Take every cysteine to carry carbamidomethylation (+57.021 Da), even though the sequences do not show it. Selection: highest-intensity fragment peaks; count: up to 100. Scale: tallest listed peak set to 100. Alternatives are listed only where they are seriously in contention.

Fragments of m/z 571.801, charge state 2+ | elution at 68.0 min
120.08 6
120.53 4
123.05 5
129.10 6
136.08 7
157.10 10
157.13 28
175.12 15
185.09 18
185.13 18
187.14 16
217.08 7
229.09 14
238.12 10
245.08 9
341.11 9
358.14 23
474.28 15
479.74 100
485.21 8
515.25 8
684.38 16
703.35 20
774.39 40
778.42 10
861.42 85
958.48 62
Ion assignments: 175.12: y1 | 474.28: y3 | 703.35: y5 | 774.39: y6 | 861.42: y7 | 958.48: y8 | 479.74: y8^2 | 515.25: y9^2 | 185.13: b2 | 157.13: a2 | 157.10: internal PS-CO | 185.09: internal PS
Call: IAPSANDWIR (near certain, 99%)
PTMs: none; Chemical formula: C51H79N15O15; Matched intensity: 74%; Cleavages seen: 7 of 9; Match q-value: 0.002; Protein: Vitellogenin (RvY_01318-1, A0A1D1UN12); Position in protein: 1710-1719; Measured neutral mass: 1141.587 Da; Order not shown by the fragments: N6-D7, W8-I9

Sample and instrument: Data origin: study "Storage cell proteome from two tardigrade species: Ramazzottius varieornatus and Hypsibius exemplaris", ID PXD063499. Organisms in this study: Ramazzottius varieornatus and Hypsibius exemplaris. Recorded for this sample: material: storage cells; treatment: starved 48 h. Proteolytic enzyme: trypsin. The fragmentation method was HCD, and the measurements were made on Orbitrap Exploris 480.